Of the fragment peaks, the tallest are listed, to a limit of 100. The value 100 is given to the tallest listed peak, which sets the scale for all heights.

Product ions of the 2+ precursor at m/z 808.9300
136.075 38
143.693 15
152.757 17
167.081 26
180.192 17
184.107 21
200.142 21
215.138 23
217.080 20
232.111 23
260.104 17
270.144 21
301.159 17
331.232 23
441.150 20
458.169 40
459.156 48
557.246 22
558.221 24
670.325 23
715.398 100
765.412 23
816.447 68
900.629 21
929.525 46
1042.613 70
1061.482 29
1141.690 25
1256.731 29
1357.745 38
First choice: QMTDVLLTPATDALK
Estimated probability: 99%
Calculated monoisotopic mass: 1615.8491 Da
Precursor mass error: -2.3 ppm
Intensity explained: 71%
Cleavages seen: 8 of 14
From protein: Nuclear pore complex protein Nup93 (NUP93, Q8N1F7)
Position in protein: 229-243
Order taken from the database: Q1-M2, P9-D12, A13-K15
Fragment matches:
mz,ion
215.14,internal LT
217.08,internal TD
232.11,a2
260.10,b2
270.14,internal TPA
331.23,y3
458.17,b4-H2O
459.16,b4-NH3
557.25,b5-H2O
558.22,b5-NH3
670.33,b6-H2O
715.40,y7
816.45,y8
929.53,y9
1042.61,y10
1141.69,y11
1256.73,y12
1357.75,y13

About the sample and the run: The sample was sourced from Homo sapiens. Sample conditions: material: retinal pigment epithelium, organelle-enriched fraction; clinical group: no AMD (Minnesota Grading System stage 1). Protein digestion was performed with trypsin. MS instrument: Orbitrap Fusion Lumos.